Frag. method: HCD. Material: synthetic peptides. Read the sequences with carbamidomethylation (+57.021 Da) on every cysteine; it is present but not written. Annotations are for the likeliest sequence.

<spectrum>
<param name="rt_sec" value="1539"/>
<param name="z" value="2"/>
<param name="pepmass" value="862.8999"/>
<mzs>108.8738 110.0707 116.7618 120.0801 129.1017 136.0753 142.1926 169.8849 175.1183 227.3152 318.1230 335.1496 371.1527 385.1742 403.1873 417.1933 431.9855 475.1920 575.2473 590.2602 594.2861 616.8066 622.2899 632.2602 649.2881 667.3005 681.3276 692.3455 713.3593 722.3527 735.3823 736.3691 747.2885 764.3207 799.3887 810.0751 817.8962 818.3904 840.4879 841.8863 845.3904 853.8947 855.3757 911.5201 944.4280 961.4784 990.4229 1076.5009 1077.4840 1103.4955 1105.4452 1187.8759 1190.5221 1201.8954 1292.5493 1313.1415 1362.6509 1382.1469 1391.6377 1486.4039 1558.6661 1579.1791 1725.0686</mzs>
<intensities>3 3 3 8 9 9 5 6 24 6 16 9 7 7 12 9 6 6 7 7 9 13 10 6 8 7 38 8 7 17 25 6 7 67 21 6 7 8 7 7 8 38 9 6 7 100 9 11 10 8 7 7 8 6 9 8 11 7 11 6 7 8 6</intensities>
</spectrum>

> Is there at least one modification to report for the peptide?
None to report.

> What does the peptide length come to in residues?
Residue count: 14.

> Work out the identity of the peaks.
120.08 imm(F), 175.12 y1, 318.12 y2-NH3, 335.15 y2, 417.19 y3-NH3, 616.81 y10^2, 622.29 y5, 632.26 b5-NH3, 649.29 b5, 681.33 y11^2, 735.38 y6, 747.29 b6-NH3, 764.32 b6, 853.89 p-H2O^2, 961.48 y8, 990.42 b8, 1076.50 y9, 1103.50 b9, 1190.52 b10

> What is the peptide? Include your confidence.
FSEERDPELSTVCR [99%]

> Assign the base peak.
The peak at m/z 961.4784 is y8: the last 8 residues (PELSTVCR), charge 1+.

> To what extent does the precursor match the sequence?
Theory gives m/z 862.8991; the error is then +1.0 ppm.

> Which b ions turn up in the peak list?
b5, b6, b8, b9 and b10.

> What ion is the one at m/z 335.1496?
m/z 335.1496 = y2; the last 2 residues (CR), charge 1+.